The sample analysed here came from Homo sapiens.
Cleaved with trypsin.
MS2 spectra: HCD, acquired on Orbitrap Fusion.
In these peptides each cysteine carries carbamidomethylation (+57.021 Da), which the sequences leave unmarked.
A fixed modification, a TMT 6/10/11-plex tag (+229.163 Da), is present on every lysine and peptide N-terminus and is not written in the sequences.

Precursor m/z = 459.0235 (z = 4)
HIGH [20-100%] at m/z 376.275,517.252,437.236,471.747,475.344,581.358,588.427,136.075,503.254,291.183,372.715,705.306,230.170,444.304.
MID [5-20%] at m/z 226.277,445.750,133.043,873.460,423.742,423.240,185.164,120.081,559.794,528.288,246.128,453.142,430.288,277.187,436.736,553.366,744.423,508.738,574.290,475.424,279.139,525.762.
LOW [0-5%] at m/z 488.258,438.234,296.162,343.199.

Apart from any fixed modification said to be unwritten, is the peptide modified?
None to report.

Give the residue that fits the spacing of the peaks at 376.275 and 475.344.
They sit 99.069 apart, and that matches valine (V) (residue mass 99.068).

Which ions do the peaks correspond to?
y1 (376.275), y2 (475.344), y3 (588.427), b2 (444.304), b3 (581.358), b3++ (291.183), b4 (744.423), b4++ (372.715), b5 (873.460), b5++ (437.236), b6++ (517.252), a3 (553.366), int. YEC (453.142), C(cam) immonium (133.043), Y immonium (136.075), tag ion (230.170)

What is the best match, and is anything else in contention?
TLHYECIVLVK - almost certain, 99%

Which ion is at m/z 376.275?
m/z 376.275 is y1: the last residue (K), charge 1+.

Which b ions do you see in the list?
b2, b3, b4, b5 and b6.

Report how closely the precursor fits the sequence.
The m/z calculates to 459.0232, so the error is +0.7 ppm.

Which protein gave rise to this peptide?
ADP-sugar pyrophosphatase (NUDT5, Q9UKK9), residues 71 to 81.